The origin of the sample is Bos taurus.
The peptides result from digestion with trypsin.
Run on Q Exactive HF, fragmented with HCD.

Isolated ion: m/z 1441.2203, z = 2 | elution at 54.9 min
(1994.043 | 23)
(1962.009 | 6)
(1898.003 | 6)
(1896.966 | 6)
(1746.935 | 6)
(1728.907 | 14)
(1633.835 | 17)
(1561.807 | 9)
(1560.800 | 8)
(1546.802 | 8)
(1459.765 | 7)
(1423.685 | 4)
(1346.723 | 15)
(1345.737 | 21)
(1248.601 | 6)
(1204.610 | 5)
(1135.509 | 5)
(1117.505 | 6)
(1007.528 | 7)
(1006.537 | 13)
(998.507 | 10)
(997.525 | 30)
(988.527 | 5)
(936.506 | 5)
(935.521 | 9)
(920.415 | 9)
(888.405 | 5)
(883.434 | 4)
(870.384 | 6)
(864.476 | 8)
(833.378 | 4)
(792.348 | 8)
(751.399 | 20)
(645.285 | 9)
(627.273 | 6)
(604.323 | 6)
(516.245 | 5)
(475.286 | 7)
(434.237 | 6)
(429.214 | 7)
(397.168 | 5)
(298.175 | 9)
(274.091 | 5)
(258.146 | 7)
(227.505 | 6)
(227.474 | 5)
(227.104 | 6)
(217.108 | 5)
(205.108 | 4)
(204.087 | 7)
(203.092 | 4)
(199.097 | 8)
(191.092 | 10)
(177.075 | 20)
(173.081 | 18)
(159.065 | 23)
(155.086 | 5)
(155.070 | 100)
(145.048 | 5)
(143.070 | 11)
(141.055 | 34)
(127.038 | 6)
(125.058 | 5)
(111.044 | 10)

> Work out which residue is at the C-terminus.
K, that is, lysine.

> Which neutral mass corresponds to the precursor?
The neutral mass is 2880.426 Da, from (m/z − 1.00728) × 2.

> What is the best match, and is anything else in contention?
SPLMSEFQSQISSNPELAAIFESIQK
Reliability: 0.99
Close rivals: none

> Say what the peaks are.
475.286: y_4, 604.323: y_5, 751.399: y_6, 864.476: y_7, 935.521: y_8, 1006.537: y_9, 1345.737: y_12, 1459.765: y_13, 1546.802: y_14, 1633.835: y_15, 1746.935: y_16, 1962.009: y_18, 298.175: b_3, 429.214: b_4, 516.245: b_5, 645.285: b_6, 792.348: b_7, 920.415: b_8, 1135.509: b_10, 1248.601: b_11, 258.146: y_2-NH3, 988.527: y_9-H2O, 1728.907: y_16-H2O, 627.273: b_6-H2O, 1117.505: b_10-H2O

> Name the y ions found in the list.
y4, y5, y6, y7, y8, y9, y12, y13, y14, y15, y16 and y18.